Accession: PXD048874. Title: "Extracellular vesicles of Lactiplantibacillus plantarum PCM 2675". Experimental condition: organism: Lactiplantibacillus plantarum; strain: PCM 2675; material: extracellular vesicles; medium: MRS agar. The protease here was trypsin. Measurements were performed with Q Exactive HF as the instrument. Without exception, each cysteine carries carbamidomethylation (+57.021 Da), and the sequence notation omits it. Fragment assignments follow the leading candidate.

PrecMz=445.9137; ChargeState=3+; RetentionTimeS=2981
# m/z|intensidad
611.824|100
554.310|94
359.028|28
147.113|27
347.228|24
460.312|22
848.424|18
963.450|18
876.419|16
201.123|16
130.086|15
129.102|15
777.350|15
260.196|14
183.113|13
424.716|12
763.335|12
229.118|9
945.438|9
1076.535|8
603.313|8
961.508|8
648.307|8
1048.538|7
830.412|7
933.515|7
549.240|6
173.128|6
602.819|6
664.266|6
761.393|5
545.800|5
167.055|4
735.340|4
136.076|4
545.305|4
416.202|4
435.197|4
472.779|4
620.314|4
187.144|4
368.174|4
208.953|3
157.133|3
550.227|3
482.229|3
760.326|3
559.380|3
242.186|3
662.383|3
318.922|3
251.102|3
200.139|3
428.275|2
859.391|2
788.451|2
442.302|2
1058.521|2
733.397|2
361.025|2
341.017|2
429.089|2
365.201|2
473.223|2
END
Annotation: 147.11 (y1 +K), 260.20 (y2 +I), 347.23 (y3 +S), 460.31 (y4 +L), 559.38 (y5 +V), 788.45 (y7 +DN), 472.78 (y8++ +R), 554.31 (y9++ +Y), 611.82 (y10++ +D), 229.12 (b2 +LD), 777.35 (b6), 876.42 (b7 +V), 1076.54 (b9 +LS), 129.10 (y1-H2O), 130.09 (y1-NH3), 242.19 (y2-H2O), 442.30 (y4-H2O), 545.31 (y9-H2O++), 545.80 (y9-NH3++), 602.82 (y10-H2O++), 603.31 (y10-NH3++), 760.33 (b6-NH3), 859.39 (b7-NH3), 1058.52 (b9-H2O), 201.12 (a2), 848.42 (a7), 1048.54 (a9), 435.20 (internal DYR), 549.24 (internal YRDN), 550.23 (internal DYRD), 136.08 (imm. Y)
Peptide call: LDYRDNVLSIK
Match probability: 99%
Alternatives: -
Mass error: -0.1 ppm | Backbone bonds with an ion: 9 of 10 | Order taken from the database: D5-N6